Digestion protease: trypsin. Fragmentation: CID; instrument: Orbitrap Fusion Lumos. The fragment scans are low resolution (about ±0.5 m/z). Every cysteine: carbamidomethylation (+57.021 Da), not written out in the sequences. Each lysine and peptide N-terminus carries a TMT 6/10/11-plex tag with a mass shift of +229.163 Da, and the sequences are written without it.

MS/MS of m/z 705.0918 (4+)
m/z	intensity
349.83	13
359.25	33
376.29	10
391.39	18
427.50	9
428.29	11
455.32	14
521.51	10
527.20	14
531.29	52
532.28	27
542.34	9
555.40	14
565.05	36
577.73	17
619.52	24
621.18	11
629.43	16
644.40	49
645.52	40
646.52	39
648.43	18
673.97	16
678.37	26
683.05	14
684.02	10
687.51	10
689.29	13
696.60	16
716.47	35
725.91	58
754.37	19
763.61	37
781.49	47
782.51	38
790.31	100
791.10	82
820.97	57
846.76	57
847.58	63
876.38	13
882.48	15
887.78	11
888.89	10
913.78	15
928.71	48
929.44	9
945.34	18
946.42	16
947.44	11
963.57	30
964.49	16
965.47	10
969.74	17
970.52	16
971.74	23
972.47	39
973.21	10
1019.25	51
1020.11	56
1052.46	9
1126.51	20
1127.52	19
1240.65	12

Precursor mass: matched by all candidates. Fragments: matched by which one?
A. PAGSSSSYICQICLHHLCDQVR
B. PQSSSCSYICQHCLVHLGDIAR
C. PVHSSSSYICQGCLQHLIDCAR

PQSSSCSYICQHCLVHLGDIAR, listed as B. In terms of matched b and y ions, the counts are 9 for A, 23 for B and 5 for C.

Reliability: almost certain
Labelled peaks: y3 (359.25) | y7 2+ (391.39) | b2 (455.32) | y5 (531.29) | b3 (542.34) | y14 3+ (565.05) | b4 (629.43) | y6 (644.40) | b5 (716.47) | y7 (781.49) | y13 2+ (790.31) | y14 2+ (846.76) | b6 (876.38) | b7 (963.57) | b7 isotope (964.49) | b14 2+ (969.74) | y16 2+ (971.74) | b15 2+ (1019.25) | b8 (1126.51)